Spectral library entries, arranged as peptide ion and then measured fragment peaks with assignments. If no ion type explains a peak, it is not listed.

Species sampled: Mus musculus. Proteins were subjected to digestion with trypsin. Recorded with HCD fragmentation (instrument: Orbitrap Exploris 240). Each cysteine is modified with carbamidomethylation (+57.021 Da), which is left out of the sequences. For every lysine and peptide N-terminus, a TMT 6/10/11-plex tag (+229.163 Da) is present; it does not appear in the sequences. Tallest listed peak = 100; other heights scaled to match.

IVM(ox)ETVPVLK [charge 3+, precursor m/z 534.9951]
```
* 169.131 (49) [VP-CO internal]
* 197.125 (21) [VP internal]
* 230.167 (36) [whole tag]
* 343.237 (6) [y4++]
* 343.252 (17) [b1+]
* 376.270 (48) [y1+]
* 442.316 (51) [b2+]
* 489.352 (100) [y2+]
* 525.352 (11) [b3-CH4SO+]
* 588.419 (35) [y3+]
* 589.348 (33) [b3+]
* 654.393 (17) [b4-CH4SO+]
* 685.469 (90) [y4+]
* 690.396 (6) [a4+]
* 718.387 (29) [b4+]
* 755.437 (23) [b5-CH4SO+]
* 791.442 (8) [a5+]
* 801.423 (23) [b5-H2O+]
* 819.435 (26) [b5+]
```
P(correct): 99%

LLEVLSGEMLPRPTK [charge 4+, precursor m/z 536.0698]
```
* 145.059 (3) [SG internal]
* 187.068 (4) [GE internal]
* 230.166 (10) [whole tag]
* 254.157 (3) [PR internal]
* 274.099 (10) [SGE internal]
* 315.254 (4) [a1+]
* 318.107 (2) [GEM internal]
* 343.249 (13) [b1+]
* 376.270 (4) [y1+]
* 405.138 (3) [SGEM internal]
* 405.749 (4) [y5-NH3++]
* 414.262 (20) [y5++]
* 456.331 (20) [b2+]
* 470.803 (10) [y6++]
* 557.377 (11) [a3+]
* 574.367 (21) [y3+]
* 585.372 (100) [b3+]
* 600.843 (10) [y8++]
* 629.352 (31) [y9++]
* 656.444 (10) [a4+]
* 663.864 (5) [y10-H2O++]
* 672.868 (64) [y10++]
* 684.437 (56) [b4+]
* 713.439 (2) [y4-NH3+]
* 720.403 (3) [y11-H2O++]
* 729.408 (12) [y11++]
* 797.519 (7) [b5+]
* 810.489 (12) [y5-NH3+]
* 827.515 (4) [y5+]
```
P(correct): 99%

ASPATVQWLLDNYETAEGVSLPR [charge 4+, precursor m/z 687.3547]
```
* 136.074 (37) [imm. Y]
* 159.089 (72) [imm. W]
* 175.116 (14) [y1+]
* 230.074 (11) [DN internal]
* 230.166 (8) [whole tag]
* 255.141 (22) [y2-NH3+]
* 272.168 (22) [y2+]
* 343.156 (8) [LDN internal]
* 385.249 (15) [y3+]
* 388.234 (26) [b2+]
* 472.280 (31) [y4+]
* 556.322 (31) [b4+]
* 628.368 (56) [y6+]
* 639.356 (46) [b5-H2O+]
* 657.366 (100) [b5+]
* 756.432 (33) [b6+]
* 757.404 (21) [y7+]
* 828.443 (27) [y8+]
* 884.491 (55) [b7+]
* 929.489 (32) [y9+]
* 987.476 (12) [y17-NH3++]
* 1058.531 (17) [y10+]
* 1070.564 (9) [b8+]
```
P(correct): 99%